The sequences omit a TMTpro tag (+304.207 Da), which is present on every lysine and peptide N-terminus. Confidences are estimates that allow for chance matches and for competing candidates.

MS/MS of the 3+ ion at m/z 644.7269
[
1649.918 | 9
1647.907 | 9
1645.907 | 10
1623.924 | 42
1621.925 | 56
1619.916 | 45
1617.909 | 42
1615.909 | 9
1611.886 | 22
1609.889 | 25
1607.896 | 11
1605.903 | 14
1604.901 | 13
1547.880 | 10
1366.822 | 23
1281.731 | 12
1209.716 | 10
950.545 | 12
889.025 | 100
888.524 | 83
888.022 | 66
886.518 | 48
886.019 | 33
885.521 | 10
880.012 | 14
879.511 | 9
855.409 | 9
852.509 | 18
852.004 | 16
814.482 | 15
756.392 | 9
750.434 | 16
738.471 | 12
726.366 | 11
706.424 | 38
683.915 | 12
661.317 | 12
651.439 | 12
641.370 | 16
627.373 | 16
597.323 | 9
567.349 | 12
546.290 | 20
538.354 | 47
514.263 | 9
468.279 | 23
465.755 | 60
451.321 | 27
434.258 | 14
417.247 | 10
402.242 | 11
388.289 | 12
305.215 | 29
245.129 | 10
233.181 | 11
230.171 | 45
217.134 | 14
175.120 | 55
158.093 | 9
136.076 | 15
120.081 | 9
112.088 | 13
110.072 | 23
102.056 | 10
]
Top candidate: YVRPFLNSISK
Estimated confidence: 99%
PTMs: only the fixed ones; Mass error: +5.1 ppm; Share of listed intensity explained: 22%; Bond coverage: 8 of 10; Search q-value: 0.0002; Source protein: 26S proteasome non-ATPase regulatory subunit 11 (Psmd11, Q8BG32); Location: 72-82; Organism: Mus musculus; Residues the ladder does not order: P4-L6
Fragment ions:
y1	451.321
y2	538.354
y3	651.439
y4	738.471
y5	852.509
y8	1209.716
b1	468.279
b2	567.349
b8	1281.731
b8^2	641.370
b3-17	706.424
b4-17^2	402.242
b5-17	950.545
imm. R-17	112.088
imm. F	120.081
imm. Y	136.076
tag ion	305.215

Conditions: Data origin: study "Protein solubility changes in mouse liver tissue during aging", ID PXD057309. Species: Mus musculus. Peptides were generated by digestion with trypsin. The peptide ions were fragmented by HCD; the mass spectrometer was Orbitrap Exploris 480.